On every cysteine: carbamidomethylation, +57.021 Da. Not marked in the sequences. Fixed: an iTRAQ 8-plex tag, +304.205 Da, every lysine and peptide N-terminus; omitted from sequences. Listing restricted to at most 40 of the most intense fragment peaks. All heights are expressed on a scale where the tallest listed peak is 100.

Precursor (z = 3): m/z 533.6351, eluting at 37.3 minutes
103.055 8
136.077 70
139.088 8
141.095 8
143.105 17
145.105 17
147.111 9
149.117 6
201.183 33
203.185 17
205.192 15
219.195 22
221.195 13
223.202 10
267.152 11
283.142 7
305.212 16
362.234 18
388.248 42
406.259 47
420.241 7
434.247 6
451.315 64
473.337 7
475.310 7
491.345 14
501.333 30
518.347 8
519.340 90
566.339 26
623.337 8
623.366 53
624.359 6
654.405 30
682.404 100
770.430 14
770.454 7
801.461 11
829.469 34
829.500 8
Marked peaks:
ion	m/z
y1 +K	451.315
y2 +D	566.339
y3 +G	623.366
y4 +F	770.430
b1 +T	406.259
b2 +I	519.340
b3 +Y	682.404
b4 +F	829.469
b2-H2O	501.333
a2	491.345
a3	654.405
imm(Y)	136.077
tag ion	305.212
Best hit: TIYFFGDK
Confidence: 99%
Elemental formula: C63[13C]14H115N15[15N]2O19 | Monoisotopic mass: 1597.8966 Da | Mass error: -8.2 ppm | Share of listed intensity explained: 64% | Backbone bonds with an ion: 7 of 7 | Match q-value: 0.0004 | Protein match: Phosphomannomutase (PMM2, A0ABI7WPV6) | Residues: 203-210 | Species: Felis catus | Neutral mass: 1597.883 Da | Order taken from the database: none

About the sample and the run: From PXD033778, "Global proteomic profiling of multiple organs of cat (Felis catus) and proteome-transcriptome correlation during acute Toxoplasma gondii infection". organism=Felis catus. Experimental condition: time: 7 days post-infection. The protease here was trypsin. Acquisition was done on TripleTOF 5600.